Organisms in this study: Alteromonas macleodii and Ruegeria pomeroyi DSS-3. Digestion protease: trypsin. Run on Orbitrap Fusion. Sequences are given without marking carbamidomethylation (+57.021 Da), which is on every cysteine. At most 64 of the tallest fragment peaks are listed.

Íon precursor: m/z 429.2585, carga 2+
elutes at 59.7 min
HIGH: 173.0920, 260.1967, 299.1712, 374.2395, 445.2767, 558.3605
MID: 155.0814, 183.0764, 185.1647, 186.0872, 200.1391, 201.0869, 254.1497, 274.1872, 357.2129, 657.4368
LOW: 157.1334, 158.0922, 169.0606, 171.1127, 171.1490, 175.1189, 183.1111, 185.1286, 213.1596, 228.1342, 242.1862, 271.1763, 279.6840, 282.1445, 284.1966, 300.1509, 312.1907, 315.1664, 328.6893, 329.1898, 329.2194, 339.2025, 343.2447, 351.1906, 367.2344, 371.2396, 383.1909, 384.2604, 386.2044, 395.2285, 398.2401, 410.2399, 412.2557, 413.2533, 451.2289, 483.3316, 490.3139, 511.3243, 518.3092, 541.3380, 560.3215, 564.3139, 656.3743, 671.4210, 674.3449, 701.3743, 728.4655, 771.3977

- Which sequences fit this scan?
  EAVLANLK
Confidence: near certain

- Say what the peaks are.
  int LA-CO = 157.1334, int AN-CO = 158.0922, int AV = 171.1127, a2 = 173.0920, b2-H2O = 183.0764, int LA = 185.1286, int VL-CO = 185.1647, int AN = 186.0872, int NL-CO = 200.1391, b2 = 201.0869, int VL = 213.1596, int NL = 228.1342, y2-H2O = 242.1862, y2 = 260.1967, y5^2+ = 279.6840, b3-H2O = 282.1445, int AVL = 284.1966, int LAN = 299.1712, y6^2+ = 329.2194, y3-NH3 = 357.2129, y3 = 374.2395, b4-H2O = 395.2285, int VLAN = 398.2401, int LANL = 412.2557, y4 = 445.2767, y5-NH3 = 541.3380, y5 = 558.3605, y7 = 728.4655

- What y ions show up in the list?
  y2, y3, y4, y5, y6 and y7.

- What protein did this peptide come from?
  Iron-sulfur cluster carrier protein (SPO1803, Q5LSG5, Ruegeria pomeroyi), residues 5 to 12.